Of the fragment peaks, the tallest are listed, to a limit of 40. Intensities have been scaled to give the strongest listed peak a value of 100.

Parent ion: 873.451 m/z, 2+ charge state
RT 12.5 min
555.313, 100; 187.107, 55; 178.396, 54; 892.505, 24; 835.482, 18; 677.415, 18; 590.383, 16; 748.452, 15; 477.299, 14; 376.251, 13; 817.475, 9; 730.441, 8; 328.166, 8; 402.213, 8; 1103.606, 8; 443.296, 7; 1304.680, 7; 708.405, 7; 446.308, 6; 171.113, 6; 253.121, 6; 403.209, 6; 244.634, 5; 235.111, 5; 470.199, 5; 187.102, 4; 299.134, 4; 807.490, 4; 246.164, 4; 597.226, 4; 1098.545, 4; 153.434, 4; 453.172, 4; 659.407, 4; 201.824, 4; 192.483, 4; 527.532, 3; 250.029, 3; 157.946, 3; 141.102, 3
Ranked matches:
* [+304.2071]-ATLSASGPNSNGPTPA (confidence 99%)
Modified residues: a TMTpro tag on the N-terminus | Chemical formula: C67[13C]7H121N19[15N]2O27 | Calculated mass: 1744.8916 Da | Explained intensity: 46% | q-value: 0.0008 | Protein match: Protein PBP4 (PBP4, Q07362) | Precursor neutral mass: 1744.887 Da | Residues whose order the peaks leave open: P8-N9, S10-N11, G12-T14, P15-A16
Fragment matches:
555.313, 100 none; 187.107, 55 y2; 178.396, 54 none; 892.505, 24 b7; 835.482, 18 b6; 677.415, 18 b4; 590.383, 16 b3; 748.452, 15 b5; 477.299, 14 b2; 376.251, 13 b1; 817.475, 9 b6-H2O; 730.441, 8 b5-H2O; 328.166, 8 none; 402.213, 8 none; 1103.606, 8 b9; 443.296, 7 none; 1304.680, 7 b11; 708.405, 7 none; 446.308, 6 none; 171.113, 6 none; 253.121, 6 none; 403.209, 6 none; 244.634, 5 none; 235.111, 5 none; 470.199, 5 internal PNSNG; 187.102, 4 none; 299.134, 4 internal PNS; 807.490, 4 a6; 246.164, 4 none; 597.226, 4 none; 1098.545, 4 none; 153.434, 4 none; 453.172, 4 none; 659.407, 4 b4-H2O; 201.824, 4 none; 192.483, 4 none; 527.532, 3 none; 250.029, 3 none; 157.946, 3 none; 141.102, 3 none

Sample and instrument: The sample was taken from Saccharomyces cerevisiae. The study profiles proteome and phosphoproteome changes during S-phase progression and mitotic arrest in budding yeast. Triplicate cultures were synchronized in G1 with alpha factor and released into fresh medium (harvested at 30 and 40 min, early and late S-phase) or into nocodazole (harvested at 90 min, mitotic arrest). Samples were multiplexed with TMT isobaric tags. Sample details: strain: W303; material: cells; genotype: wild type; medium: YEPD (yeast extract, peptone, glucose); method: TMT isobaric labelling. Proteins were subjected to digestion with trypsin. Note that fragmentation was by HCD.